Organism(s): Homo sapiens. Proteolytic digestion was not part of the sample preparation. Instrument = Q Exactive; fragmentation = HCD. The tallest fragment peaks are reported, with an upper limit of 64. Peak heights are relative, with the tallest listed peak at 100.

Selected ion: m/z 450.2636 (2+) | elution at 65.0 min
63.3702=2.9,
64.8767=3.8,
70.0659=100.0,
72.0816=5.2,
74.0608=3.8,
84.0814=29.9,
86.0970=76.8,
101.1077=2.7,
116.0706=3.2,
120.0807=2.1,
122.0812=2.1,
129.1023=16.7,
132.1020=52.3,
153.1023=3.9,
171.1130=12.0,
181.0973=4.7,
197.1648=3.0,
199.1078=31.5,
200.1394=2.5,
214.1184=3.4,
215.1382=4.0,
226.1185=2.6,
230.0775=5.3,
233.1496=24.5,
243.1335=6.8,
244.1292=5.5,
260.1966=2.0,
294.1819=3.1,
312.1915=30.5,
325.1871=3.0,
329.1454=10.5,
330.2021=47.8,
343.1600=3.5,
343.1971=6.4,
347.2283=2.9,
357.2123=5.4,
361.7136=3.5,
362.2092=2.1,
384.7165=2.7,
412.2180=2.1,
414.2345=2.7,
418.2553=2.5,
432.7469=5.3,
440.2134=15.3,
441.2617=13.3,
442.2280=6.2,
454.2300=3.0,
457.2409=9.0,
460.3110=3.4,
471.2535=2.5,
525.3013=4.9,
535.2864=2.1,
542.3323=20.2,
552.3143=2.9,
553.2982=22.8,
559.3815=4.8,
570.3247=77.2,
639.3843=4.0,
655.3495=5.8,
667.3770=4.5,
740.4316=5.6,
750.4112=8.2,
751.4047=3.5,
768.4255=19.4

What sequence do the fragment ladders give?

Precursor neutral mass is 898.513 Da (m/z 450.2636, charge state 2+).

With water plus a proton (19.018) as the starting point, the y ladder from the C-terminus reads:
y1 132.1020: +113.0842 = L/I
y2 233.1496: +101.0476 = T
y3 330.2021: +97.0525 = P
Spacing between the final y ion and MH+: 569.32 = residues left unassigned

b-ion ladder, read starting at the N-terminus, from a single proton (1.007):
b2 244.1292: +243.1219 = a gap that could be D + K, or R + S
b3 343.1971: +99.0679 = V
b4 457.2409: +114.0438 = N
b5 570.3247: +113.0838 = L/I
b6 667.3770: +97.0523 = P
b7 768.4255: +101.0485 = T
Whole peptide (MH+, less water) minus the last b ion: 113.08 = L/I

Combined: [243.1219]VNLPTL. These steps give only the mass of each gap. L = Leu or Ile.

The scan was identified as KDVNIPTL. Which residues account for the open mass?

KD weighs 243.122, for the gap of 243.1219.
The whole peptide comes to 898.512 Da, against 898.513 measured.

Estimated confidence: 0.99
Peak labels:
* 132.1020 = y1
* 233.1496 = y2
* 330.2021 = y3
* 244.1292 = b2
* 343.1971 = b3
* 457.2409 = b4
* 570.3247 = b5
* 667.3770 = b6
* 768.4255 = b7
* 384.7165 = b7^2
* 215.1382 = y2-H2O
* 312.1915 = y3-H2O
* 226.1185 = b2-H2O
* 325.1871 = b3-H2O
* 440.2134 = b4-NH3
* 552.3143 = b5-H2O
* 553.2982 = b5-NH3
* 750.4112 = b7-H2O
* 751.4047 = b7-NH3
* 101.1077 = a1
* 542.3323 = a5
* 639.3843 = a6
* 740.4316 = a7
* 441.2617 = parent-H2O^2
* 171.1130 = internal PT-CO
* 181.0973 = internal PT-H2O
* 199.1078 = internal PT
* 214.1184 = internal VN
* 329.1454 = internal DVN
* 442.2280 = internal DVNI
* 70.0659 = imm P
* 72.0816 = imm V
* 74.0608 = imm T
* 84.0814 = imm K-NH3
* 86.0970 = imm L/I